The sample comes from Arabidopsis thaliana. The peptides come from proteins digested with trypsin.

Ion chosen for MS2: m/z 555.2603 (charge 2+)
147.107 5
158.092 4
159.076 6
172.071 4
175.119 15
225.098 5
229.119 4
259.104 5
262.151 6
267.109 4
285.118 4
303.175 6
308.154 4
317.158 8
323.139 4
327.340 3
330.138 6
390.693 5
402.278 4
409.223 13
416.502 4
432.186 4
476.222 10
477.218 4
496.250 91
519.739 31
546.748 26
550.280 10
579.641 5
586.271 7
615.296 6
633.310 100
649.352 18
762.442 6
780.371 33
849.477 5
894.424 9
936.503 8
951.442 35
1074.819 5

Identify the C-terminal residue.
Arginine, R.

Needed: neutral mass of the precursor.
1108.506 Da = 2 × (m/z − 1.00728).

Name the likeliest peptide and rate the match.
ASGNFHSFSR (very strong)

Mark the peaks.
| m/z | ion |
|---|---|
| 158.092 | y1-NH3 |
| 159.076 | b2 |
| 172.071 | int(GN) |
| 175.119 | y1 |
| 225.098 | int(HS) |
| 259.104 | int(SGN) |
| 262.151 | y2 |
| 308.154 | y5-H2O 2+ |
| 317.158 | y5 2+ |
| 330.138 | b4 |
| 390.693 | y6 2+ |
| 409.223 | y3 |
| 476.222 | y8 2+ |
| 477.218 | b5 |
| 496.250 | y4 |
| 519.739 | y9 2+ |
| 546.748 | precursor-NH3 2+ |
| 615.296 | y5-H2O |
| 633.310 | y5 |
| 780.371 | y6 |
| 894.424 | y7 |
| 951.442 | y8 |

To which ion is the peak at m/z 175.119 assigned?
Identity of m/z 175.119: y1 - the last residue (R), charge 1+.

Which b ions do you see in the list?
b2, b4 and b5.

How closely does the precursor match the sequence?
A theoretical m/z of 555.2598 puts the error at +0.9 ppm.

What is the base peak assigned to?
That's y5 at m/z 633.310, in other words the last 5 residues (HSFSR), charge 1+.